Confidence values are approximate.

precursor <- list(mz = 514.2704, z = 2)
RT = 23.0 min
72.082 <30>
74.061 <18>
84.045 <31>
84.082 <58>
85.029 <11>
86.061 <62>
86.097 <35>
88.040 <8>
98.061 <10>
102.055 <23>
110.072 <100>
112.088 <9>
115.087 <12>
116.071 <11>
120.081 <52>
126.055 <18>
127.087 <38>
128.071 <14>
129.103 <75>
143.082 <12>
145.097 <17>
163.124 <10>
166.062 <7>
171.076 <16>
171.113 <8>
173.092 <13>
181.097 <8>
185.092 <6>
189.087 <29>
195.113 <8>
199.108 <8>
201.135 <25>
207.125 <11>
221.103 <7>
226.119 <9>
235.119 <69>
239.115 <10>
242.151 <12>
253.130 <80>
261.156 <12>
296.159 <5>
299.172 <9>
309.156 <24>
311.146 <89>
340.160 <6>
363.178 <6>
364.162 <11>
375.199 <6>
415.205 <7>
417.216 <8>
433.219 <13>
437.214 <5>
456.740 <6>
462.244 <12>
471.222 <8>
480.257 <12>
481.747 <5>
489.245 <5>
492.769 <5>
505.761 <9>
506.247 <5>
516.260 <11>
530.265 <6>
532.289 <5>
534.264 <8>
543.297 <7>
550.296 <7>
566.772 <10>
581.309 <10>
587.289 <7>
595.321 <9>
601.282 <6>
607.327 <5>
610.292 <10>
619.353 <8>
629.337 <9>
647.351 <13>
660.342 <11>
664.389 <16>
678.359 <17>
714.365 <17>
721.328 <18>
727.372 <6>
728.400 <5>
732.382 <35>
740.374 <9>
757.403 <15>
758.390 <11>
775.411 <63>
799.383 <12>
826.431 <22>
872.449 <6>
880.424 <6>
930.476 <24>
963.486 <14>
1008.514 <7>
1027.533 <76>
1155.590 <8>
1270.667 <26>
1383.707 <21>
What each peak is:
74.061: imm. T
84.045: imm. Q-NH3
86.097: imm. L/I
110.072: imm. H
195.113: b2
235.119: y2-H2O
253.130: y2
296.159: b3
340.160: internal THT
363.178: y3-H2O
364.162: y3-NH3
415.205: b4-H2O
417.216: y7(2+)
433.219: b4
437.214: internal PTHT
456.740: y8-H2O(2+)
480.257: internal HTLQ
505.761: prec-NH3(2+)
516.260: b5-H2O
534.264: b5
550.296: internal PTHTL
595.321: y5
619.353: a6
629.337: b6-H2O
647.351: b6
678.359: internal PTHTLQ
714.365: y6-H2O
732.382: y6
757.403: b7-H2O
758.390: b7-NH3
775.411: b7
930.476: y8
1027.533: prec
Ranking:
1. PPTHTLQPH	firm, 99%
Modifications: none; Elemental formula: C46H70N14O13; Calculated mass: 1026.5247 Da; Intensity explained: 41%; Observed mass: 1026.526 Da

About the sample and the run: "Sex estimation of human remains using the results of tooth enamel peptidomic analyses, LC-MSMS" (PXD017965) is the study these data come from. Species: Homo sapiens. Experimental condition: material: tooth enamel (archaeological remains). The peptides were measured without protease digestion. Which instrument? Q Exactive.